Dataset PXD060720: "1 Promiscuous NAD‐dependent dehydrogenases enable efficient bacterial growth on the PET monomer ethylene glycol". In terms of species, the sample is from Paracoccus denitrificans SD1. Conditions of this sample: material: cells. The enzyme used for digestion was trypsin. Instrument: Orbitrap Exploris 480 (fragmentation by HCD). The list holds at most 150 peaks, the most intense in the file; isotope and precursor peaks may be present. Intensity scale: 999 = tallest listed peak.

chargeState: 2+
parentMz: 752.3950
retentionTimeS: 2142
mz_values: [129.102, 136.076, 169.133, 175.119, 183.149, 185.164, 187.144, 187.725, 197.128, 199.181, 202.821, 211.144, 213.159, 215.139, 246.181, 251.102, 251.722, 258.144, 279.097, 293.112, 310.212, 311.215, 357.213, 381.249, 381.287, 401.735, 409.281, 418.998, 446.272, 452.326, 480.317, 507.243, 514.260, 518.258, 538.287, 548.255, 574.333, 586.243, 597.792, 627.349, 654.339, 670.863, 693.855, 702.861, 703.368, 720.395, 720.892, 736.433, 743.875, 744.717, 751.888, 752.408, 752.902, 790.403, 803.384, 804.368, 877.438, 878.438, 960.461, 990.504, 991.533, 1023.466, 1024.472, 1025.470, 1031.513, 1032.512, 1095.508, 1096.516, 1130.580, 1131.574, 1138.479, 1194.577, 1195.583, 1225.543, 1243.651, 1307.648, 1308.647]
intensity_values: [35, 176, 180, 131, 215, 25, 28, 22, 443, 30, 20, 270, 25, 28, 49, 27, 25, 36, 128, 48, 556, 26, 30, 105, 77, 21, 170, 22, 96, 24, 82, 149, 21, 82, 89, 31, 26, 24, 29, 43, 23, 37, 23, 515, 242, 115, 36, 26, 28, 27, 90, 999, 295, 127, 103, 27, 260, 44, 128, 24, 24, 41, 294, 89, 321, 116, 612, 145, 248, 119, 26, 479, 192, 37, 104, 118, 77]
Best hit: VPIVAM(ox)SSEQGTLR
Estimated probability: 99%
Mods: oxidation on M6
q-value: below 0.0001
Species: Paracoccus denitrificans
Precursor neutral mass: 1502.775 Da
Stretches of unproven order: S8-E9, G11-L13
Assigned peaks: 175.119 y1, 446.272 y4, 574.333 y5, 790.403 y7, 877.438 y8, 1024.472 y9, 1095.508 y10, 548.255 y10²⁺, 1194.577 y11, 597.792 y11²⁺, 654.339 y12²⁺, 702.861 y13²⁺, 197.128 b2, 310.212 b3, 409.281 b4, 480.317 b5, 627.349 b6, 1031.513 y10-CH4SO, 1130.580 y11-CH4SO, 670.863 y13-CH4SO²⁺, 693.855 y13-H2O²⁺, 169.133 a2, 381.287 a4, 452.326 a5, 720.395 prec-CH4SO²⁺, 743.875 prec-NH3²⁺, 183.149 int PI-CO, 185.164 int IV-CO, 187.144 int TL-CO, 211.144 int PI, 213.159 int IV, 215.139 int TL, 381.249 int PIVA, 311.215 b3 13C, 703.368 y13²⁺ 13C, 720.892 prec-CH4SO²⁺ 13C, 878.438 y8 13C, 1025.470 y9 13C, 1032.512 y10-CH4SO 13C, 1096.516 y10 13C, 1131.574 y11-CH4SO 13C, 1195.583 y11 13C